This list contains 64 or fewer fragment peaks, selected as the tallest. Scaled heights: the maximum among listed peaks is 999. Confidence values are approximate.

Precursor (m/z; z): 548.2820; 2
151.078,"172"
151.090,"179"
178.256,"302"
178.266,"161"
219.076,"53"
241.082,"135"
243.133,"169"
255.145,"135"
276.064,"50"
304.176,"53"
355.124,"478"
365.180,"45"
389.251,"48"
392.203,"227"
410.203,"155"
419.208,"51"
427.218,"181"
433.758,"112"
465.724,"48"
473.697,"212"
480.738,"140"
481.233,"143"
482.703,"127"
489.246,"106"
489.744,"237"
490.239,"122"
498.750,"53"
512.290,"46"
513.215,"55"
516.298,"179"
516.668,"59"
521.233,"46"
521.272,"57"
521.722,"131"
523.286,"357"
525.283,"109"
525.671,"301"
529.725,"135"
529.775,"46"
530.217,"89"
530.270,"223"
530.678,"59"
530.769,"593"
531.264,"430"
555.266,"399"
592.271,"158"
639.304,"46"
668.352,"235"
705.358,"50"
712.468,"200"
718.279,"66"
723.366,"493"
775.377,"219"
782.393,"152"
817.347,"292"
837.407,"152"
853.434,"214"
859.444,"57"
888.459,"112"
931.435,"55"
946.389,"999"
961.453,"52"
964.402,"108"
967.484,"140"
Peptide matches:
* ELANLYHHV, 99%
Mods: none; Chemical formula: C50H74N14O14; Monoisotopic mass: 1094.5509 Da; Precursor mass error: -1.3 ppm; Cleavages seen: 7 of 8; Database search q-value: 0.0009; Taxon: Homo sapiens; Measured neutral mass: 1094.549 Da; Order not fixed by the main ion series: E1-L2
Peak assignments:
243.133,b2
255.145,y2
392.203,y3
410.203,b4-H2O
427.218,y7 2+
480.738,b8-H2O 2+
481.233,b8-NH3 2+
489.744,b8 2+
523.286,b5-H2O
555.266,y4
668.352,y5
782.393,y6
853.434,y7
961.453,b8-NH3

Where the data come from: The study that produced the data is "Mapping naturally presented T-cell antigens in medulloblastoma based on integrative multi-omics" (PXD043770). Organism: Homo sapiens. Sample conditions: material: brain tumor tissue; clinical group: medulloblastoma; extract: HLA class I immunoprecipitation (W6/32). Measurement was carried out with no protease digestion. Acquisition details: instrument Orbitrap Fusion Lumos, fragmentation CID.